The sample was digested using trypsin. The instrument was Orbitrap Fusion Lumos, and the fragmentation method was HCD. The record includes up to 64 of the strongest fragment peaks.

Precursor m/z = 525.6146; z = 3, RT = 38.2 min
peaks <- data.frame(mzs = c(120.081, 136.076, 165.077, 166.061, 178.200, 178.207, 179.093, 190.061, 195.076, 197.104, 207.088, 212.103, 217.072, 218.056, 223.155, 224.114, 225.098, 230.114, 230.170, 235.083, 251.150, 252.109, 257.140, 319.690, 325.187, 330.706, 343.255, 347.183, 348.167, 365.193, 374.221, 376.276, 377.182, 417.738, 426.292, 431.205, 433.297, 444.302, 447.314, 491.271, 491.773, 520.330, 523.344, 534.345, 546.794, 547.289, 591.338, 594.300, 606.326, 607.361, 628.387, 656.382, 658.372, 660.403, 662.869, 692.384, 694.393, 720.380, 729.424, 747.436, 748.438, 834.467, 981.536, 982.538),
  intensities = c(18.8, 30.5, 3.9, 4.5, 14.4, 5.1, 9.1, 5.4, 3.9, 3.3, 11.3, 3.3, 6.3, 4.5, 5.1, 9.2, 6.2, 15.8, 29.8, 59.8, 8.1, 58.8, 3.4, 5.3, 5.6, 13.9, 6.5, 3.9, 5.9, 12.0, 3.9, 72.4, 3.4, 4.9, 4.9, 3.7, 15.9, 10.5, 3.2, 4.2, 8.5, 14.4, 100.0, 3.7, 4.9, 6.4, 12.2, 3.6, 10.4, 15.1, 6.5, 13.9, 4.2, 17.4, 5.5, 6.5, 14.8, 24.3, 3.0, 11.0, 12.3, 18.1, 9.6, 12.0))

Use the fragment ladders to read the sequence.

With m/z 525.6146 and charge 3+, the precursor has a neutral mass of 1573.822 Da.

y series, read from the C-terminus, beginning at water plus a proton (19.018):
y1 376.276: +357.258 = K(+229.16)
y2 523.344: +147.068 = F
y3 660.403: +137.059 = H
y4 747.436: +87.033 = S
y5 834.467: +87.031 = S
y6 981.536: +147.069 = F
From: last y ion; to: whole peptide (MH+); difference: 593.29 = a stretch that the mass alone does not identify

b ladder, read from the N-terminal end, beginning with a proton (1.007):
b2 252.109: +251.102 = a gap, perhaps H + N
b3 365.193: +113.084 = L/I
b5 594.300: +229.107 = a gap, perhaps Q + T

These steps get as far as {251.102}L{229.107}FSSHFK(+229.16), leaving the gaps open. Each L may be isoleucine.

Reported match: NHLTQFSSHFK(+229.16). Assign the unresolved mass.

251.102: NH, 251.102 by calculation
229.107: TQ, 229.106 by calculation
Total: 1573.820 Da calculated, 1573.822 Da from the precursor.

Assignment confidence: confident
Interpreted peaks:
y_1: 376.276
y_2: 523.344
y_3: 660.403
y_3^2+: 330.706
y_4: 747.436
y_4^2+: 374.221
y_5: 834.467
y_5^2+: 417.738
y_6: 981.536
y_6^2+: 491.271
b_2: 252.109
b_3: 365.193
b_5: 594.300
y_4-H2O: 729.424
b_2-NH3: 235.083
b_3-H2O: 347.183
b_3-NH3: 348.167
a_2: 224.114
internal SH-CO: 197.104
internal SH-H2O: 207.088
internal TQ-H2O: 212.103
internal HL-CO: 223.155
internal SH: 225.098
internal TQ: 230.114
internal HL: 251.150
internal TQF: 377.182
imm(F): 120.081
tag ion: 230.170